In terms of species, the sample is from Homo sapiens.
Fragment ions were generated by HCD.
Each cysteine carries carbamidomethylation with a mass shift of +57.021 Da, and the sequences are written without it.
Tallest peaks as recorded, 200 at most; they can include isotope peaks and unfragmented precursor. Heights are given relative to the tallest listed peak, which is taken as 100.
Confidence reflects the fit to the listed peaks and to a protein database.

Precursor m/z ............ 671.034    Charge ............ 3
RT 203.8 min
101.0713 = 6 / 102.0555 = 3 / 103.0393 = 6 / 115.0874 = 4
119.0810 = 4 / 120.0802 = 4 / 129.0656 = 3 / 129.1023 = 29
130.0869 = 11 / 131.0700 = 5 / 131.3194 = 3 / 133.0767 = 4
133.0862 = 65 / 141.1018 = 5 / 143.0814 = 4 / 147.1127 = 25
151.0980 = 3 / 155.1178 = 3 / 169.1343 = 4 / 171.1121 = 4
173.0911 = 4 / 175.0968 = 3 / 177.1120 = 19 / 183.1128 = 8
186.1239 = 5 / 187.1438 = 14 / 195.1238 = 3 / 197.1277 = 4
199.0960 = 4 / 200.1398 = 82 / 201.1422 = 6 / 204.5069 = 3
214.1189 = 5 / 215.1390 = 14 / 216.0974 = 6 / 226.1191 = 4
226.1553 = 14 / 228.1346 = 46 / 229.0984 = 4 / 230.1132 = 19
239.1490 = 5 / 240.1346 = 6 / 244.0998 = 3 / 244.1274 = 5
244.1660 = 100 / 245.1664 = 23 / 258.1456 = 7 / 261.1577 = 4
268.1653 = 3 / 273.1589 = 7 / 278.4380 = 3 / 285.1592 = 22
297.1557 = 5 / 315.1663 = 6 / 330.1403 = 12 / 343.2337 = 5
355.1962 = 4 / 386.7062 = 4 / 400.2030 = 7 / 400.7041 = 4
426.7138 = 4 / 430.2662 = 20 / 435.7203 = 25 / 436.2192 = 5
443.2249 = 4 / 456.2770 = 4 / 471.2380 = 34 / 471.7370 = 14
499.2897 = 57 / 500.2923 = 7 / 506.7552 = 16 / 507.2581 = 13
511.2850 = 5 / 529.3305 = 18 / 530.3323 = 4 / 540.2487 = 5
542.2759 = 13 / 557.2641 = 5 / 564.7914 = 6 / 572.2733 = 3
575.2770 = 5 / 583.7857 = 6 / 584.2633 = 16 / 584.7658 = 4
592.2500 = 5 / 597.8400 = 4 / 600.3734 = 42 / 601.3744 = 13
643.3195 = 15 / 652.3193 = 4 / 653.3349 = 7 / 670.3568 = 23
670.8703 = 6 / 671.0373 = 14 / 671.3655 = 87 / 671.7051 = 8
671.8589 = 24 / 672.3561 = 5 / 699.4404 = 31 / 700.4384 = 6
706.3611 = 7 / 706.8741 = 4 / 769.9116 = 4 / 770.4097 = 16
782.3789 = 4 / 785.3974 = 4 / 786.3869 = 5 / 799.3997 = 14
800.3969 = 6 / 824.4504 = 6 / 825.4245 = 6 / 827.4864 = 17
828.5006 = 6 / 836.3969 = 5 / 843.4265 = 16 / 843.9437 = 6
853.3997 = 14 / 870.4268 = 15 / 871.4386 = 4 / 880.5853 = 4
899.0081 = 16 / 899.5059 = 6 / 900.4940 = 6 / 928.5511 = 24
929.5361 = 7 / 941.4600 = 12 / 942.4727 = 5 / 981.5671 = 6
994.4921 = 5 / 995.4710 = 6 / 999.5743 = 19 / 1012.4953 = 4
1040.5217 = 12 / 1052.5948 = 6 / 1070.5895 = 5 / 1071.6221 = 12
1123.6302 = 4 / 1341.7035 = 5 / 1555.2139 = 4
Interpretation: NLSQNLEAAAATQVAVSVPK [0.99]
Modifications: none
Formula: C86H147N25O30
Monoisotopic mass: 2010.0746 Da
Share of listed intensity explained: 47%
Bond coverage: 17 of 19
Protein: Eukaryotic translation initiation factor 4 gamma 1 (EIF4G1, Q04637)
Position in protein: 494-513
Species: Homo sapiens
Neutral mass: 2010.080 Da
Fragment ions:
* 101.0713 = Imm-Q
* 102.0555 = Imm-E
* 115.0874 = int(AA-CO)
* 129.1023 = y1-H2O
* 130.0869 = y1-NH3
* 143.0814 = int(AA)
* 147.1127 = y1
* 169.1343 = int(VP-CO)
* 171.1121 = int(VA)
* 173.0911 = int(AT)
* 197.1277 = int(VP)
* 200.1398 = a2
* 201.1422 = a2 iso1
* 214.1189 = int(AAA)
* 216.0974 = int(SQ)
* 226.1191 = int(AAT-H2O)
* 226.1553 = y2-H2O
* 228.1346 = b2
* 230.1132 = int(TQ)
* 240.1346 = int(AVS-H2O)
* 244.1274 = int(AAT)
* 244.1660 = y2
* 245.1664 = y2 iso1
* 258.1456 = int(AVS)
* 297.1557 = b3-H2O
* 315.1663 = b3
* 330.1403 = int(SQN)
* 343.2337 = y3
* 430.2662 = y4
* 443.2249 = b4
* 529.3305 = y5
* 530.3323 = y5 iso1
* 540.2487 = b5-NH3
* 557.2641 = b5
* 597.8400 = y13-H2O++
* 600.3734 = y6
* 601.3744 = y6 iso1
* 653.3349 = b6-NH3
* 699.4404 = y7
* 700.4384 = y7 iso1
* 782.3789 = b7-NH3
* 799.3997 = b7
* 800.3969 = b7 iso1
* 827.4864 = y8
* 853.3997 = b8-NH3
* 870.4268 = b8
* 928.5511 = y9
* 941.4600 = b9
* 981.5671 = y10-H2O
* 994.4921 = b10-H2O
* 995.4710 = b10-NH3
* 999.5743 = y10
* 1012.4953 = b10
* 1052.5948 = y11-H2O
* 1123.6302 = y12-H2O